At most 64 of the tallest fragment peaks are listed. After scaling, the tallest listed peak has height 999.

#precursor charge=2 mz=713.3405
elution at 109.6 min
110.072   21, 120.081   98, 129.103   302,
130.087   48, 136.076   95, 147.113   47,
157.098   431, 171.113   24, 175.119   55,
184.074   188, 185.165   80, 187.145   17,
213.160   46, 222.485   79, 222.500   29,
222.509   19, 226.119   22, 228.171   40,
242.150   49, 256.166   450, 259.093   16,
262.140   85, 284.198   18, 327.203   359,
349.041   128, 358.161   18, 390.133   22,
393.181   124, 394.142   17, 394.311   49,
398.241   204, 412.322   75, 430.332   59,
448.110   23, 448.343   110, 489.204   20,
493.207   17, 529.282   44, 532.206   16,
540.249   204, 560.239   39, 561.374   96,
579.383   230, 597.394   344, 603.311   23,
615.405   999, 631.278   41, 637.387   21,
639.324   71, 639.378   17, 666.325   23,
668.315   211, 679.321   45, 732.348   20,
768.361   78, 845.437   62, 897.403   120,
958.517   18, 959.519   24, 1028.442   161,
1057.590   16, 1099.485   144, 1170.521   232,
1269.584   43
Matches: {"(carb)-LVAAMEEVFMDK": "99%"}
PTMs: carbamylation on the N-terminus
Calculated monoisotopic mass: 1424.6680 Da
Intensity explained: 51%
Backbone bonds with an ion: 11 of 11
Organism: Homo sapiens
Neutral mass: 1424.666 Da
Residues whose order the peaks leave open: none
Matched peaks: 147.113 = y1, 262.140 = y2, 393.181 = y3, 540.249 = y4, 639.324 = y5, 768.361 = y6, 897.403 = y7, 1028.442 = y8, 1099.485 = y9, 1170.521 = y10, 1269.584 = y11, 157.098 = b1, 256.166 = b2, 327.203 = b3, 398.241 = b4, 529.282 = b5, 130.087 = y1-NH3, 129.103 = a1, 228.171 = a2, 171.113 = VA internal, 242.150 = VAA internal, 259.093 = EE internal, 358.161 = EEV internal, 390.133 = MEE internal, 394.142 = FMD internal, 489.204 = MEEV internal, 120.081 = imm F

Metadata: Source organism: Homo sapiens. Enzyme: trypsin. Fragmentation by HCD.